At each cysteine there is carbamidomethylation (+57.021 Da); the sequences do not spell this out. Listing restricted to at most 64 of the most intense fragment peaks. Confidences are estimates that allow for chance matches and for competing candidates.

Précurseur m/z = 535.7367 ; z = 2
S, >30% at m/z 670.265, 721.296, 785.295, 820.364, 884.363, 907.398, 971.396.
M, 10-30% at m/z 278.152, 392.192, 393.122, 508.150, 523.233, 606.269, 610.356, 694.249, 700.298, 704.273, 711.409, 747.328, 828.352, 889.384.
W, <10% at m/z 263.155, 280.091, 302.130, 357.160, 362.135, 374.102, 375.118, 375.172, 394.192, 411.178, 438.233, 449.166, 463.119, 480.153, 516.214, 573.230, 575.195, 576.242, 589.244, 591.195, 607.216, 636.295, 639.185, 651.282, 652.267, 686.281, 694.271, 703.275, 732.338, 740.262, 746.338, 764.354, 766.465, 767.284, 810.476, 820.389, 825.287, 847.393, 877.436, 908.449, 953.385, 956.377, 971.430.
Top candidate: VSVDM[+15.9949]MNMK
Confidence: 95%
Modifications: oxidation on M5 | Theoretical neutral mass: 1069.4606 Da | Intensity explained: 66% | Bond coverage: 7 of 8 | Residues the ladder does not order: M8-K9
Annotation: y2+ = 278.152; y3+ = 392.192; y4+ = 523.233; y5+ = 670.265; y6+ = 785.295; y7+ = 884.363; y8+ = 971.396; y5-CH4SO+ = 606.269; y6-CH4SO+ = 721.296; y6-H2O+ = 767.284; y7-CH4SO+ = 820.364; y8-CH4SO+ = 907.398; y8-H2O+ = 953.385; internal VDM[+15.9949] = 362.135; internal M[+15.9949]MN = 393.122; internal SVDM[+15.9949] = 449.166; internal DM[+15.9949]MN = 508.150

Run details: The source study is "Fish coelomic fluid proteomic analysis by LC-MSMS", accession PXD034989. Protease: trypsin. Data acquired on timsTOF Pro.